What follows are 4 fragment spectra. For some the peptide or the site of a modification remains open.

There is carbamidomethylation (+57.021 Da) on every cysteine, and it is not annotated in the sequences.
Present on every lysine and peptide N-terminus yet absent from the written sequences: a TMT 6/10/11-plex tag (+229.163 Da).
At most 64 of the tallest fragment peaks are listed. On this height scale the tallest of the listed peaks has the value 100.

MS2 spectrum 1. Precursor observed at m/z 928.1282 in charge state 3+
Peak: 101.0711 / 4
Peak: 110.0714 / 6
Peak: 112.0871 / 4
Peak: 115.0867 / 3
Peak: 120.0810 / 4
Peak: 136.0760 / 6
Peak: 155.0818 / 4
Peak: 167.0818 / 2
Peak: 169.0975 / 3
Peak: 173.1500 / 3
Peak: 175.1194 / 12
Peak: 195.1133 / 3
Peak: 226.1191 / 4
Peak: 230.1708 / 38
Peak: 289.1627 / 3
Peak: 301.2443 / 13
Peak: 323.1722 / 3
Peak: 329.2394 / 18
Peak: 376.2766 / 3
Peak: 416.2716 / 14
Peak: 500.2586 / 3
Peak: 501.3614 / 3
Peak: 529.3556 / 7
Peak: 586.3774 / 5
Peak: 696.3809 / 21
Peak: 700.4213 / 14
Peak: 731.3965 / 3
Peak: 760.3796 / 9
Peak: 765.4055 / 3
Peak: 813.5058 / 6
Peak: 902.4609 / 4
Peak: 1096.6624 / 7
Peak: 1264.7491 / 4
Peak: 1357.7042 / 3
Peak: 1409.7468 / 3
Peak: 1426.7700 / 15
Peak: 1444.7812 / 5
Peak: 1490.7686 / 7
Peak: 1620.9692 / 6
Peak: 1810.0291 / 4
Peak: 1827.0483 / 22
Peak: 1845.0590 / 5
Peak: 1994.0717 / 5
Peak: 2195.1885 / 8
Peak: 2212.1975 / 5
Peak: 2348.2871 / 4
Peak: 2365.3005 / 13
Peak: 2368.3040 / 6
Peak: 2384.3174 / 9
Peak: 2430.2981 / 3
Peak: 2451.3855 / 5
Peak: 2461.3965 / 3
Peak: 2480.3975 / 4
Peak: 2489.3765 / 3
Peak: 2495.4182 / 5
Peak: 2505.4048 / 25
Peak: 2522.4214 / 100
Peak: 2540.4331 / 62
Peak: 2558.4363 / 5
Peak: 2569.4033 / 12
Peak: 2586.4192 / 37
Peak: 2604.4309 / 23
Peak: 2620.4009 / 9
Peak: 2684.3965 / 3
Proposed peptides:
* VSIGNITLS[Phospho]PAISRHS[Phospho]PVQM[Oxidation]NR (prob. 70%)
* VSIGNIT[Phospho]LSPAISRHS[Phospho]PVQM[Oxidation]NR (prob. 20%)
Peaks accounted for (first sequence):
Peak: 101.0711 / 4 "Imm-Q"
Peak: 110.0714 / 6 "Imm-H"
Peak: 112.0871 / 4 "Imm-R-NH3"
Peak: 115.0867 / 3 "unassigned"
Peak: 120.0810 / 4 "unassigned"
Peak: 136.0760 / 6 "unassigned"
Peak: 155.0818 / 4 "unassigned"
Peak: 167.0818 / 2 "unassigned"
Peak: 169.0975 / 3 "unassigned"
Peak: 173.1500 / 3 "unassigned"
Peak: 175.1194 / 12 "y1"
Peak: 195.1133 / 3 "unassigned"
Peak: 226.1191 / 4 "unassigned"
Peak: 230.1708 / 38 "tag ion"
Peak: 289.1627 / 3 "y2"
Peak: 301.2443 / 13 "a1"
Peak: 323.1722 / 3 "unassigned"
Peak: 329.2394 / 18 "b1"
Peak: 376.2766 / 3 "unassigned"
Peak: 416.2716 / 14 "b2"
Peak: 500.2586 / 3 "y4-CH4SO"
Peak: 501.3614 / 3 "a3"
Peak: 529.3556 / 7 "b3"
Peak: 586.3774 / 5 "b4"
Peak: 696.3809 / 21 "y6-CH4SO"
Peak: 700.4213 / 14 "b5"
Peak: 731.3965 / 3 "unassigned"
Peak: 760.3796 / 9 "y6"
Peak: 765.4055 / 3 "unassigned"
Peak: 813.5058 / 6 "b6"
Peak: 902.4609 / 4 "unassigned"
Peak: 1096.6624 / 7 "b9-H3PO4"
Peak: 1264.7491 / 4 "b11-H3PO4"
Peak: 1357.7042 / 3 "unassigned"
Peak: 1409.7468 / 3 "unassigned"
Peak: 1426.7700 / 15 "unassigned"
Peak: 1444.7812 / 5 "unassigned"
Peak: 1490.7686 / 7 "y13-H3PO4"
Peak: 1620.9692 / 6 "b14-H3PO4"
Peak: 1810.0291 / 4 "unassigned"
Peak: 1827.0483 / 22 "unassigned"
Peak: 1845.0590 / 5 "unassigned"
Peak: 1994.0717 / 5 "unassigned"
Peak: 2195.1885 / 8 "unassigned"
Peak: 2212.1975 / 5 "unassigned"
Peak: 2348.2871 / 4 "unassigned"
Peak: 2365.3005 / 13 "unassigned"
Peak: 2368.3040 / 6 "unassigned"
Peak: 2384.3174 / 9 "unassigned"
Peak: 2430.2981 / 3 "unassigned"
Peak: 2451.3855 / 5 "unassigned"
Peak: 2461.3965 / 3 "unassigned"
Peak: 2480.3975 / 4 "unassigned"
Peak: 2489.3765 / 3 "unassigned"
Peak: 2495.4182 / 5 "unassigned"
Peak: 2505.4048 / 25 "unassigned"
Peak: 2522.4214 / 100 "unassigned"
Peak: 2540.4331 / 62 "unassigned"
Peak: 2558.4363 / 5 "unassigned"
Peak: 2569.4033 / 12 "unassigned"
Peak: 2586.4192 / 37 "unassigned"
Peak: 2604.4309 / 23 "unassigned"
Peak: 2620.4009 / 9 "unassigned"
Peak: 2684.3965 / 3 "unassigned"

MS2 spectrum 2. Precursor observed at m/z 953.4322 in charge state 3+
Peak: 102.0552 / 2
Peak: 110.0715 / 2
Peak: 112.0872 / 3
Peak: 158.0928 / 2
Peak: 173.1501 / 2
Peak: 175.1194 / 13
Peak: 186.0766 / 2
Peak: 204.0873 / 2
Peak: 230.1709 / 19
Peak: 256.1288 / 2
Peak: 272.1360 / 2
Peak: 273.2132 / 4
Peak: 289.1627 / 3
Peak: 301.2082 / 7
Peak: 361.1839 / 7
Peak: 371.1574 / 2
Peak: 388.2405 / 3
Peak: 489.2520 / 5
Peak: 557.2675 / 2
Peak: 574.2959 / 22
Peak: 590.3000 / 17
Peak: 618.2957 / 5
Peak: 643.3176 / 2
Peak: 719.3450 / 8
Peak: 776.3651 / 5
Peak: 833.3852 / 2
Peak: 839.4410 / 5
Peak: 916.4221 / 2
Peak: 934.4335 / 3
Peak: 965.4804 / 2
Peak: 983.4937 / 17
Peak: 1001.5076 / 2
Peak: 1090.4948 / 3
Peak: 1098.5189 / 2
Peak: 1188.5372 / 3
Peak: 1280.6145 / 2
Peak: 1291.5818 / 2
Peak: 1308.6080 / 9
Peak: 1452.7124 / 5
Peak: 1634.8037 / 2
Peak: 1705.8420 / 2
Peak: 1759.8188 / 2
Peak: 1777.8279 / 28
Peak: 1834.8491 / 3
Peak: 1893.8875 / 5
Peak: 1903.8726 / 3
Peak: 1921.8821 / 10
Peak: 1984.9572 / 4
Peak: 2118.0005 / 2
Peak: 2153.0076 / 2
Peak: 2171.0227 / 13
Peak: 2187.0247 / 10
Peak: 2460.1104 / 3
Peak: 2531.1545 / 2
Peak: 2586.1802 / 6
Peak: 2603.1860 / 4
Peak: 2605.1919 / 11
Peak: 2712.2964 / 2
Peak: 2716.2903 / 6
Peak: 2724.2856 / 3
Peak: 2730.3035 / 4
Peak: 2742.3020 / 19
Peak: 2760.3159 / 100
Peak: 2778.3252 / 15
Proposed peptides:
* ASSDGEGTMSRPASVDGSPVS[Phospho]PSTNR (prob. 98%)
Elemental formula: C108[13C]4H186N34[15N]O48PS
Cleavages seen: 14 of 25
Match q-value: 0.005
Peaks accounted for:
Peak: 102.0552 / 2 "Imm-E"
Peak: 110.0715 / 2 "unassigned"
Peak: 112.0872 / 3 "Imm-R-NH3"
Peak: 158.0928 / 2 "y1-NH3"
Peak: 173.1501 / 2 "unassigned"
Peak: 175.1194 / 13 "y1"
Peak: 186.0766 / 2 "unassigned"
Peak: 204.0873 / 2 "unassigned"
Peak: 230.1709 / 19 "tag ion"
Peak: 256.1288 / 2 "internal PAS"
Peak: 272.1360 / 2 "y2-NH3"
Peak: 273.2132 / 4 "a1"
Peak: 289.1627 / 3 "y2"
Peak: 301.2082 / 7 "b1"
Peak: 361.1839 / 7 "unassigned"
Peak: 371.1574 / 2 "unassigned"
Peak: 388.2405 / 3 "b2"
Peak: 489.2520 / 5 "unassigned"
Peak: 557.2675 / 2 "y5-NH3"
Peak: 574.2959 / 22 "y5"
Peak: 590.3000 / 17 "b4"
Peak: 618.2957 / 5 "unassigned"
Peak: 643.3176 / 2 "y6-H3PO4"
Peak: 719.3450 / 8 "unassigned"
Peak: 776.3651 / 5 "b6"
Peak: 833.3852 / 2 "b7"
Peak: 839.4410 / 5 "y8-H3PO4"
Peak: 916.4221 / 2 "b8-H2O"
Peak: 934.4335 / 3 "b8"
Peak: 965.4804 / 2 "unassigned"
Peak: 983.4937 / 17 "y10-H3PO4"
Peak: 1001.5076 / 2 "unassigned"
Peak: 1090.4948 / 3 "unassigned"
Peak: 1098.5189 / 2 "y11-H3PO4"
Peak: 1188.5372 / 3 "unassigned"
Peak: 1280.6145 / 2 "a11"
Peak: 1291.5818 / 2 "b11-NH3"
Peak: 1308.6080 / 9 "b11"
Peak: 1452.7124 / 5 "y15-H3PO4"
Peak: 1634.8037 / 2 "unassigned"
Peak: 1705.8420 / 2 "unassigned"
Peak: 1759.8188 / 2 "b16-H2O"
Peak: 1777.8279 / 28 "b16"
Peak: 1834.8491 / 3 "b17"
Peak: 1893.8875 / 5 "a18"
Peak: 1903.8726 / 3 "b18-H2O"
Peak: 1921.8821 / 10 "b18"
Peak: 1984.9572 / 4 "y20-H3PO4"
Peak: 2118.0005 / 2 "b20"
Peak: 2153.0076 / 2 "unassigned"
Peak: 2171.0227 / 13 "y22-H3PO4"
Peak: 2187.0247 / 10 "b21-H3PO4"
Peak: 2460.1104 / 3 "y25-H3PO4"
Peak: 2531.1545 / 2 "unassigned"
Peak: 2586.1802 / 6 "b25-H3PO4"
Peak: 2603.1860 / 4 "unassigned"
Peak: 2605.1919 / 11 "unassigned"
Peak: 2712.2964 / 2 "unassigned"
Peak: 2716.2903 / 6 "unassigned"
Peak: 2724.2856 / 3 "unassigned"
Peak: 2730.3035 / 4 "unassigned"
Peak: 2742.3020 / 19 "unassigned"
Peak: 2760.3159 / 100 "unassigned"
Peak: 2778.3252 / 15 "unassigned"

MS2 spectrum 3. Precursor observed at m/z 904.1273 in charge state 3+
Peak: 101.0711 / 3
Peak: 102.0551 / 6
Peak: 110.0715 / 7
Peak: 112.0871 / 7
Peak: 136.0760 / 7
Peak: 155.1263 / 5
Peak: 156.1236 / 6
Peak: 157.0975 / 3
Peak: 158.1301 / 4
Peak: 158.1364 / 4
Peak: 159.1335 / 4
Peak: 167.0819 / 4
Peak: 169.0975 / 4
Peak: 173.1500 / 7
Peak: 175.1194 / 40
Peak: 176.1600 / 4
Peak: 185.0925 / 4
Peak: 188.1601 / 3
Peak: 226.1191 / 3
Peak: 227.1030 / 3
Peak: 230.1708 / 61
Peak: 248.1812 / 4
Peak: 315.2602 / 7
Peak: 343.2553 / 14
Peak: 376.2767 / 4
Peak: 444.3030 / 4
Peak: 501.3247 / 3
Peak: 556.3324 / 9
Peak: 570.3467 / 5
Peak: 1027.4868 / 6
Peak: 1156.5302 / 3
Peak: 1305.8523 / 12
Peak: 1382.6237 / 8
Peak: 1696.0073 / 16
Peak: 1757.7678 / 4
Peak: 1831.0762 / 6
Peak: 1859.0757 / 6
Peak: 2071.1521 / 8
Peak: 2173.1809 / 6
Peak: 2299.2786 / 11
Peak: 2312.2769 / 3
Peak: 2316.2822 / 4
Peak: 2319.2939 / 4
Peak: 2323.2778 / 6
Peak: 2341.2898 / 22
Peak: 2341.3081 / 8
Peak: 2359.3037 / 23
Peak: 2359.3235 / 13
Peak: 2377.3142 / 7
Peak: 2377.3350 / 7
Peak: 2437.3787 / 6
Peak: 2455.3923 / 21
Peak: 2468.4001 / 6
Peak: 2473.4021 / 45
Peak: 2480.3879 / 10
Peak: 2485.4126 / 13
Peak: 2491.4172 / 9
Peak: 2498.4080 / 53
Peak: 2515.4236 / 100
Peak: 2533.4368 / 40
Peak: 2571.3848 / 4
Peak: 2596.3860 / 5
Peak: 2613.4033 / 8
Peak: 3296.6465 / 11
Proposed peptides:
* LTGS[Phospho]TSSLNKLSVQS[Phospho]SGNRR (prob. 20%)
* LTGS[Phospho]TSSLNKLSVQSS[Phospho]GNRR (prob. 20%)
* LTGS[Phospho]TSSLNKLS[Phospho]VQSSGNRR (prob. 10%)
* LTGS[Phospho]TSS[Phospho]LNKLSVQSSGNRR (prob. 5%)
Peaks accounted for (first sequence):
Peak: 101.0711 / 3 "Imm-Q"
Peak: 102.0551 / 6 "unassigned"
Peak: 110.0715 / 7 "unassigned"
Peak: 112.0871 / 7 "Imm-R-NH3"
Peak: 136.0760 / 7 "unassigned"
Peak: 155.1263 / 5 "unassigned"
Peak: 156.1236 / 6 "unassigned"
Peak: 157.0975 / 3 "unassigned"
Peak: 158.1301 / 4 "unassigned"
Peak: 158.1364 / 4 "unassigned"
Peak: 159.1335 / 4 "unassigned"
Peak: 167.0819 / 4 "unassigned"
Peak: 169.0975 / 4 "unassigned"
Peak: 173.1500 / 7 "unassigned"
Peak: 175.1194 / 40 "y1"
Peak: 176.1600 / 4 "unassigned"
Peak: 185.0925 / 4 "unassigned"
Peak: 188.1601 / 3 "unassigned"
Peak: 226.1191 / 3 "unassigned"
Peak: 227.1030 / 3 "unassigned"
Peak: 230.1708 / 61 "tag ion"
Peak: 248.1812 / 4 "unassigned"
Peak: 315.2602 / 7 "a1"
Peak: 343.2553 / 14 "b1"
Peak: 376.2767 / 4 "unassigned"
Peak: 444.3030 / 4 "b2"
Peak: 501.3247 / 3 "b3"
Peak: 556.3324 / 9 "unassigned"
Peak: 570.3467 / 5 "b4-H3PO4"
Peak: 1027.4868 / 6 "unassigned"
Peak: 1156.5302 / 3 "unassigned"
Peak: 1305.8523 / 12 "unassigned"
Peak: 1382.6237 / 8 "unassigned"
Peak: 1696.0073 / 16 "unassigned"
Peak: 1757.7678 / 4 "unassigned"
Peak: 1831.0762 / 6 "unassigned"
Peak: 1859.0757 / 6 "unassigned"
Peak: 2071.1521 / 8 "unassigned"
Peak: 2173.1809 / 6 "unassigned"
Peak: 2299.2786 / 11 "unassigned"
Peak: 2312.2769 / 3 "unassigned"
Peak: 2316.2822 / 4 "unassigned"
Peak: 2319.2939 / 4 "unassigned"
Peak: 2323.2778 / 6 "unassigned"
Peak: 2341.2898 / 22 "unassigned"
Peak: 2341.3081 / 8 "unassigned"
Peak: 2359.3037 / 23 "unassigned"
Peak: 2359.3235 / 13 "unassigned"
Peak: 2377.3142 / 7 "unassigned"
Peak: 2377.3350 / 7 "unassigned"
Peak: 2437.3787 / 6 "unassigned"
Peak: 2455.3923 / 21 "unassigned"
Peak: 2468.4001 / 6 "unassigned"
Peak: 2473.4021 / 45 "unassigned"
Peak: 2480.3879 / 10 "unassigned"
Peak: 2485.4126 / 13 "unassigned"
Peak: 2491.4172 / 9 "unassigned"
Peak: 2498.4080 / 53 "unassigned"
Peak: 2515.4236 / 100 "unassigned"
Peak: 2533.4368 / 40 "unassigned"
Peak: 2571.3848 / 4 "unassigned"
Peak: 2596.3860 / 5 "unassigned"
Peak: 2613.4033 / 8 "unassigned"
Peak: 3296.6465 / 11 "unassigned"

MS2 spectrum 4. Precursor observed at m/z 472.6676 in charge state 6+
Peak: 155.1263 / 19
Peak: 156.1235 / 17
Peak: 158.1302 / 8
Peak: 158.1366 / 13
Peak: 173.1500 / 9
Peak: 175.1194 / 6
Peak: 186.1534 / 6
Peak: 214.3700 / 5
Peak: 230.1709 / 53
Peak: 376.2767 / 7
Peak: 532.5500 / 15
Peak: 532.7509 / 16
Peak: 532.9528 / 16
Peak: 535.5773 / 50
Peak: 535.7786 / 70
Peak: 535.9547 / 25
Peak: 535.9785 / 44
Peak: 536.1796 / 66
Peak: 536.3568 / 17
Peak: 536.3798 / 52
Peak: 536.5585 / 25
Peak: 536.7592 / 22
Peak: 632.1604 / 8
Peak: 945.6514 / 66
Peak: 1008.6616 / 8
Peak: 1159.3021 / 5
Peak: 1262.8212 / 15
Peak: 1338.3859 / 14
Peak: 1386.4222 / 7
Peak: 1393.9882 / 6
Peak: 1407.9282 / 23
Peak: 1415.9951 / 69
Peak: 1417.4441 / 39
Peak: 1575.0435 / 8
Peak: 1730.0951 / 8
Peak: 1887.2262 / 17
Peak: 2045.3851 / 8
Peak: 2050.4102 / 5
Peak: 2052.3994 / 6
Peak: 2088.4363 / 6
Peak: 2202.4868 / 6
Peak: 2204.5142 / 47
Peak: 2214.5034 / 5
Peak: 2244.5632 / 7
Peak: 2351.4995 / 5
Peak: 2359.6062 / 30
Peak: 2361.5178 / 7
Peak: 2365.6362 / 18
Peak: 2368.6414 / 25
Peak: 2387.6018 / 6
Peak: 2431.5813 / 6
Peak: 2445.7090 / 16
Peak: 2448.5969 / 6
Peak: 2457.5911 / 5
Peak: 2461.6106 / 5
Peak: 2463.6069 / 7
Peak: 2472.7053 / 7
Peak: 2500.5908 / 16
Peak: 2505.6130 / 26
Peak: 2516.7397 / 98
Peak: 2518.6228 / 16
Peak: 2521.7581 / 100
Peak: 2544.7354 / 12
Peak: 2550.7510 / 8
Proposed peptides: not identified

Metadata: This sample is of Homo sapiens origin. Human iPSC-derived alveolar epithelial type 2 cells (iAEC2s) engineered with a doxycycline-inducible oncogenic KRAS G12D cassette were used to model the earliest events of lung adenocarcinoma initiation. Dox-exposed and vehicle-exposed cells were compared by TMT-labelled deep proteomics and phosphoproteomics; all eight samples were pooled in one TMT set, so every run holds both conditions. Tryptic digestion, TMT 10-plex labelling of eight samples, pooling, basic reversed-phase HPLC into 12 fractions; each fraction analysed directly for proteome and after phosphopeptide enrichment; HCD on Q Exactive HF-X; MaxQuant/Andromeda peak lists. Digestion protease: trypsin. Instrument = Q Exactive HF-X. Fragment peaks have been charge-reduced to 1+ wherever their charge could be determined.